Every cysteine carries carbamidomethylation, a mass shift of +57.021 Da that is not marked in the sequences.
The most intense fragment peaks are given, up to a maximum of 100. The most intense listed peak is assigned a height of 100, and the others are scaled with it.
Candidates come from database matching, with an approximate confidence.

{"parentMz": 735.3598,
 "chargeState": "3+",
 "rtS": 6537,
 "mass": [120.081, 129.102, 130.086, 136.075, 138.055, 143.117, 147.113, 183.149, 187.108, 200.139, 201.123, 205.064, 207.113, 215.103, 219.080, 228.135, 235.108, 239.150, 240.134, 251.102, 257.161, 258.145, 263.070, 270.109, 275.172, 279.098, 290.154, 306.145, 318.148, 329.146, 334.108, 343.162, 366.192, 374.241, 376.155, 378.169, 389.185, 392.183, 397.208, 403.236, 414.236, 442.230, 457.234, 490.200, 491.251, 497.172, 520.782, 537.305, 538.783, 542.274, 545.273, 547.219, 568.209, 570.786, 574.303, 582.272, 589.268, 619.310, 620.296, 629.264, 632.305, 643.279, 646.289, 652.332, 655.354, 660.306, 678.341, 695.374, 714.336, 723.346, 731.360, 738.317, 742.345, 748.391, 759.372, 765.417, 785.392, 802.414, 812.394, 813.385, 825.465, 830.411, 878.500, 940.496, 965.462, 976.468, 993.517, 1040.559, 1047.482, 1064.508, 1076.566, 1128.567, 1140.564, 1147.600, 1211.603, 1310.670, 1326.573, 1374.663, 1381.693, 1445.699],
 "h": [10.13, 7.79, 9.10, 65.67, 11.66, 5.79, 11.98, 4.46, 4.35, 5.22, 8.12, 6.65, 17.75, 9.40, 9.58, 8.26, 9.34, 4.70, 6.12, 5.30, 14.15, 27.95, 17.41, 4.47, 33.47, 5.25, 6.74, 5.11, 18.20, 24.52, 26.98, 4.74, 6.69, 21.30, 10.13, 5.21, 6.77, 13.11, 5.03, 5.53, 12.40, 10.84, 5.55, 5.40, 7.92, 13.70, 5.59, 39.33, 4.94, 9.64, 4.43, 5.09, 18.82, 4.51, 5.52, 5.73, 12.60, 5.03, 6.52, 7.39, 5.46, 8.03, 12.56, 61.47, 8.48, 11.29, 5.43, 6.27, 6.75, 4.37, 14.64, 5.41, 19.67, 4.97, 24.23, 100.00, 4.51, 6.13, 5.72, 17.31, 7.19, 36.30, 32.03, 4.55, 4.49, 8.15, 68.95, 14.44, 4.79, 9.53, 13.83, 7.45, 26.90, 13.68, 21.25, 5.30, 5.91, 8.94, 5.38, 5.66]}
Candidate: VDNIM[Oxidation]GIAYAM[Oxidation]DLLDYVQK [almost certain, 99%]
Chemical formula: C97H154N22O32S2
Calculated monoisotopic mass: 2203.0541 Da
Explained intensity: 74%
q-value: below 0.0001
Source protein: DUF21 domain-containing protein (KIW84_020221, A0A9D4Y6S5)
Order not fixed by the main ion series: V1-D2, M11-D12
Fragment ions:
mz,ion
129.102,y1-H2O+
130.086,y1-NH3+
136.075,Y immonium
147.113,y1+
187.108,a2+
200.139,internal-NI-CO
205.064,internal-M[Oxidation]G
207.113,internal-AY-CO
215.103,b2+
219.080,internal-AM[Oxidation]
228.135,internal-NI
235.108,internal-AY
251.102,internal-DY-CO
257.161,y2-H2O+
258.145,y2-NH3+
263.070,internal-M[Oxidation]D
275.172,y2+
279.098,internal-DY
306.145,internal-AYA
318.148,internal-IM[Oxidation]G
329.146,b3+
334.108,internal-AM[Oxidation]D
343.162,internal-DNI
374.241,y3+
376.155,internal-M[Oxidation]DL
378.169,internal-DYV
389.185,internal-M[Oxidation]GIA
392.183,internal-LDY
414.236,a4+
442.230,b4+
457.234,internal-DLLD
490.200,internal-DNIM[Oxidation]
491.251,internal-LDYV
497.172,internal-YAM[Oxidation]D
537.305,y4+
538.783,y9-CH4SO++
570.786,y9++
589.268,b5+
629.264,b6-NH3+
646.289,b6+
652.332,y5+
695.374,b7-CH4SO+
742.345,b7-NH3+
748.391,y6-NH3+
759.372,b7+
765.417,y6+
802.414,a8+
812.394,b8-H2O+
813.385,b8-NH3+
830.411,b8+
878.500,y7+
1047.482,b10-NH3+
1064.508,b10+
1076.566,y9-CH4SO+
1140.564,y9+
1147.600,y10-CH4SO+
1211.603,y10+
1310.670,y11-CH4SO+
1326.573,b12+
1374.663,y11+
1445.699,y12+

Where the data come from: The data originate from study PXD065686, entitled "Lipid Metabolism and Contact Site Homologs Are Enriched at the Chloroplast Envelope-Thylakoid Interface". The sample under study is from Lathyrus oleraceus. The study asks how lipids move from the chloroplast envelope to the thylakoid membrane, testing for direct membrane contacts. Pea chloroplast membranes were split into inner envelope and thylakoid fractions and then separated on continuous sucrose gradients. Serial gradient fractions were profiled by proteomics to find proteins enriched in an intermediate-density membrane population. Sample conditions: material: chloroplast membrane fraction; extract: sucrose gradient membrane fraction, in-gel tryptic digest. Digestion was done with trypsin. Data were collected on Orbitrap Eclipse.